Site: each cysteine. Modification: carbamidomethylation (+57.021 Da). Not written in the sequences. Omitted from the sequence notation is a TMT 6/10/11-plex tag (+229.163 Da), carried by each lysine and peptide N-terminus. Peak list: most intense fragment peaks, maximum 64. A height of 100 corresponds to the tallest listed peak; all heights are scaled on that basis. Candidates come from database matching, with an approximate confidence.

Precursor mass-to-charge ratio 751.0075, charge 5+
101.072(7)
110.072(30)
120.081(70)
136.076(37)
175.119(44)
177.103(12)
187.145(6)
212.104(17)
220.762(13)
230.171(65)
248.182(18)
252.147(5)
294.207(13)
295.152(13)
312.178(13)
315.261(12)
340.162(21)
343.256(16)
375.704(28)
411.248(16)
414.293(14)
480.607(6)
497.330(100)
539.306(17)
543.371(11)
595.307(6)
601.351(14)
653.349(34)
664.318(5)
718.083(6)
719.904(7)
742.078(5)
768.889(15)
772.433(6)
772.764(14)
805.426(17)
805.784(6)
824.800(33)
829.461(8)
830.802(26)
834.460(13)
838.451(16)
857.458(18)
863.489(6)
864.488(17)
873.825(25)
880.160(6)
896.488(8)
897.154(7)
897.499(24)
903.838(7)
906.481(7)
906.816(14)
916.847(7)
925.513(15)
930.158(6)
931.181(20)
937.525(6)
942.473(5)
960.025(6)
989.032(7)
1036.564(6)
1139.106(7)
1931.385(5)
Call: LAT[+79.9663]PEDKQDIDKQYVGFATLPNQVHR (prob. 90%)
Modified residues: phosphorylation on T3; Formula: C156[13C]12H268N40[15N]3O51P; Calculated monoisotopic mass: 3749.9751 Da; Share of listed intensity explained: 59%; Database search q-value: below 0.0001; Neutral mass: 3750.001 Da; Residues whose order the peaks leave open: P4-D9, I10-T19
Peak identities: 175.119 = y1, 312.178 = y2, 411.248 = y3, 539.306 = y4, 653.349 = y5, 375.704 = y6++, 863.489 = y7, 343.256 = b1, 414.293 = b2, 595.307 = b3, 768.889 = b9++, 295.152 = y2-NH3, 497.330 = b3-H3PO4, 838.451 = b6-H3PO4, 719.904 = b9-H3PO4++, 315.261 = a1, 212.104 = internal-PN, 340.162 = internal-PNQ, 601.351 = internal-DKQ, 942.473 = internal-PEDKQD, 101.072 = imm Q, 110.072 = imm H, 120.081 = imm F, 136.076 = imm Y, 230.171 = intact tag

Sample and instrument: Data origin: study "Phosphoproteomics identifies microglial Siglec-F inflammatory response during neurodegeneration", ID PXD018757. The material is from Mus musculus. Sample details: method: TMT labelled, phosphopeptide enrichment, LC-MS/MS. Digested with trypsin. The technique used to fragment the peptides was HCD.